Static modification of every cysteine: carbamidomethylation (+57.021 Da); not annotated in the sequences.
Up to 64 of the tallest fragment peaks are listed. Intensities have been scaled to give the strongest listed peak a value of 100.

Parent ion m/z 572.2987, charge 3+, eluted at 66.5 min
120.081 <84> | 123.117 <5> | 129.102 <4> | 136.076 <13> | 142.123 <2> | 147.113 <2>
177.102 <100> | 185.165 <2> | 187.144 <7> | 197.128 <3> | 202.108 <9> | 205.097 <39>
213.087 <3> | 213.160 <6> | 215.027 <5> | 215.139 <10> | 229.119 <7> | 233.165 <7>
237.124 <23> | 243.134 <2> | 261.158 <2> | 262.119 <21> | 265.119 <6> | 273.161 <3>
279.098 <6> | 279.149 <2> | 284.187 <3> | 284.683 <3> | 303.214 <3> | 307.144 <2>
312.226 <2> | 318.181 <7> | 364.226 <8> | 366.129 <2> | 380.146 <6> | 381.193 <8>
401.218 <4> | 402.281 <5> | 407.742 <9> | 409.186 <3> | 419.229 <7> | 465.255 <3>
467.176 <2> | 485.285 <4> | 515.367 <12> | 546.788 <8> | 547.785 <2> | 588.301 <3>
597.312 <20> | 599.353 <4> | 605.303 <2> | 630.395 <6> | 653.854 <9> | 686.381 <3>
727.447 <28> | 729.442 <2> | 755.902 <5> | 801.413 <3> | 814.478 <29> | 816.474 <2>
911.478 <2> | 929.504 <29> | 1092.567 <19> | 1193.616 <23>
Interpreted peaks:
m/z 147.113: y1 +K
m/z 303.214: y2 +R
m/z 402.281: y3 +V
m/z 515.367: y4 +I
m/z 630.395: y5 +D
m/z 727.447: y6 +P
m/z 364.226: y6^2
m/z 814.478: y7 +S
m/z 407.742: y7^2
m/z 929.504: y8 +D
m/z 465.255: y8^2
m/z 1092.567: y9 +Y
m/z 546.788: y9^2
m/z 1193.616: y10 +T
m/z 597.312: y10^2
m/z 653.854: y11^2 +I
m/z 755.902: y13^2 +GF
m/z 205.097: b2 +GF
m/z 262.119: b3 +G
m/z 409.186: b4 +F
m/z 129.102: y1-H2O
m/z 588.301: y10-H2O^2
m/z 605.303: b6-H2O
m/z 177.102: a2
m/z 381.193: a4
m/z 185.165: int IV-CO
m/z 187.144: int IT-CO
m/z 197.128: int IT-H2O
m/z 213.087: int PD
m/z 213.160: int IV
m/z 215.139: int IT
m/z 229.119: int DI
m/z 233.165: int FI-CO
m/z 237.124: int TY-CO
m/z 261.158: int FI
m/z 265.119: int TY
m/z 279.098: int YD
m/z 318.181: int GFI
m/z 366.129: int YDS
m/z 380.146: int TYD
m/z 419.229: int GFIT
m/z 467.176: int TYDS
m/z 120.081: F immonium
m/z 136.076: Y immonium
Rank 1: GFGFITYDSPDIVRK (confidence 0.99)
Modified residues: none; Monoisotopic mass: 1713.8726 Da; Precursor error: +1.0 ppm; Intensity explained: 90%; Cleavages seen: 13 of 14; From protein: RNA-binding protein, putative (Esi_0208_0011, D7FQT7); Residues: 217-231; Protein's organism: Ectocarpus siliculosus

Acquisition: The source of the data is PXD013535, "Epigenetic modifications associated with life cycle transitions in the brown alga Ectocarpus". The sample was sourced from Ectocarpus siliculosus. Conditions of this sample: strain: Ec32; material: histones from isolated nuclei; extract: acid-extracted histones, SDS-PAGE gel band, protease digest. Proteolysis was carried out with trypsin. Instrument: Q Exactive HF-X, HCD.